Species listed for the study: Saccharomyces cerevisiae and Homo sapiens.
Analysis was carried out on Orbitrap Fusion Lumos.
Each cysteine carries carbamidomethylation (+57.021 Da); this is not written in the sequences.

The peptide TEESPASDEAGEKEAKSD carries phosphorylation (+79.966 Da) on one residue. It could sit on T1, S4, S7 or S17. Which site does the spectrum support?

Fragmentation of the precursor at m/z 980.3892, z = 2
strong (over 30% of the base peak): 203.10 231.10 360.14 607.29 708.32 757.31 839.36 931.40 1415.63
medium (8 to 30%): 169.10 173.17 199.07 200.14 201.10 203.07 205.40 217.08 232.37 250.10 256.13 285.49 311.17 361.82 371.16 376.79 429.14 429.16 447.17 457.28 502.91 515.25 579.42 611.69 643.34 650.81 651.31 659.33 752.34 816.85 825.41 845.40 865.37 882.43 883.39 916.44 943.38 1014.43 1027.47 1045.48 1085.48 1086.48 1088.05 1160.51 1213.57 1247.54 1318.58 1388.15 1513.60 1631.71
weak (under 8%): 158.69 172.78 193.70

The observation of y3 at 429.14, y8 at 943.38 and y9 at 1014.43 is consistent with S17 and inconsistent with S7. b4 at 447.17, y8 at 943.38 and y9 at 1014.43: consistent with S17, not with S4. The evidence from b2 at 231.10, b3 at 360.14 and y16^2 at 865.37 fits S17 and not T1. Site = S17; peptide = TEESPASDEAGEKEAKS[Phospho]D.

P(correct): 0.99
Ions assigned:
429.14	y3
757.31	y6
943.38	y8
1014.43	y9
1513.60	y14
865.37	y16^2
231.10	b2
360.14	b3
447.17	b4
203.07	y2-H3PO4
659.33	y6-H3PO4
845.40	y8-H3PO4
916.44	y9-H3PO4
1045.48	y10-H3PO4
1160.51	y11-H3PO4
1247.54	y12-H3PO4
1318.58	y13-H3PO4
1415.63	y14-H3PO4
708.32	y14-H3PO4^2
1631.71	y16-H3PO4
429.16	b4-H2O
203.10	a2
931.40	p-H3PO4^2
169.10	int. PA
199.07	int. ES-H2O
200.14	int. AK
217.08	int. ES
256.13	int. SPA
371.16	int. PASD
457.28	int. KEAK